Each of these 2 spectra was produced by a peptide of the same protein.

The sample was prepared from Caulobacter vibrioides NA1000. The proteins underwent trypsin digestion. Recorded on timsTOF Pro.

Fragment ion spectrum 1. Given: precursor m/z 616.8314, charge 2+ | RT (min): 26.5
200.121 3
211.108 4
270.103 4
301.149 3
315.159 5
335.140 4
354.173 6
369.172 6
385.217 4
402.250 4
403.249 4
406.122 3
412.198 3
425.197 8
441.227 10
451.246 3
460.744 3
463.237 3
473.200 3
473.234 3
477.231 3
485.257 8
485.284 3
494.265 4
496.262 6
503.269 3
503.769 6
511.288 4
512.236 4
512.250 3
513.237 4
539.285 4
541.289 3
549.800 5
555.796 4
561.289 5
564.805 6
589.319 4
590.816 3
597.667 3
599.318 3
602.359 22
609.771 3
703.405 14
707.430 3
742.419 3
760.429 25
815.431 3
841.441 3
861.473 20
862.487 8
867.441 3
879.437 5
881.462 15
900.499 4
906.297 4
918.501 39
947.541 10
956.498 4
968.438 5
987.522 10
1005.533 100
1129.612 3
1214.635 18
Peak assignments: b2-NH3 (211.108), b4-H2O (354.173), y4-NH3 (385.217), y4 (402.250), y10-NH3^2+ (451.246), b5 (473.234), y11-H2O^2+ (494.265), y11^2+ (503.269), b6-H2O (512.250), b6-NH3 (513.237), y6 (602.359), y7 (703.405), y8-H2O (742.419), y8 (760.429), y9 (861.473), y10-H2O (900.499), y10 (918.501), y11-H2O (987.522), y11 (1005.533)
Top hit: NLSGTGTSLGIGR, 99%

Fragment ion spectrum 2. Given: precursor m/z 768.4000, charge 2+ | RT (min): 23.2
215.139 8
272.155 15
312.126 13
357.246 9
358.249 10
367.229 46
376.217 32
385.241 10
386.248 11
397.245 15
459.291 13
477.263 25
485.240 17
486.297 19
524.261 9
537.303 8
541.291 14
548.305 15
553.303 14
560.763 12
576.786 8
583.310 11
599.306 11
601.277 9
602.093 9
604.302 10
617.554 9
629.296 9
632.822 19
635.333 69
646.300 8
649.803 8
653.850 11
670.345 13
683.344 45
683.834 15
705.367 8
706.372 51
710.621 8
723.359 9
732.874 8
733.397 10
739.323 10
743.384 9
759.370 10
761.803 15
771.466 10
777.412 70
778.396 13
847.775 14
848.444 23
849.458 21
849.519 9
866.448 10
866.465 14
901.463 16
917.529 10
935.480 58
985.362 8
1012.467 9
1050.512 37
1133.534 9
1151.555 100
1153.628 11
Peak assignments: internal TI (215.139), b3 (272.155), b4-H2O (367.229), y4 (376.217), b4 (385.241), y5 (477.263), b5 (486.297), y6 (548.305), b6-H2O (583.310), y14^2+ (632.822), y7 (635.333), b7-H2O (670.345), y15^2+ (683.344), y8 (706.372), y16^2+ (732.874), y9 (777.412), y10 (848.444), b10 (901.463), y11 (935.480), y12 (1050.512), y13-H2O (1133.534), y13 (1151.555)
Top hit: AVTITDSAAASATTAGK, 99%

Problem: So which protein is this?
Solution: S-layer protein (rsaA, P35828).

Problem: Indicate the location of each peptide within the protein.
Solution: AVTITDSAAASATTAGK (478-494), NLSGTGTSLGIGR (517-529).

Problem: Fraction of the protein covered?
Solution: 30 of 1026 amino acid residues (3%).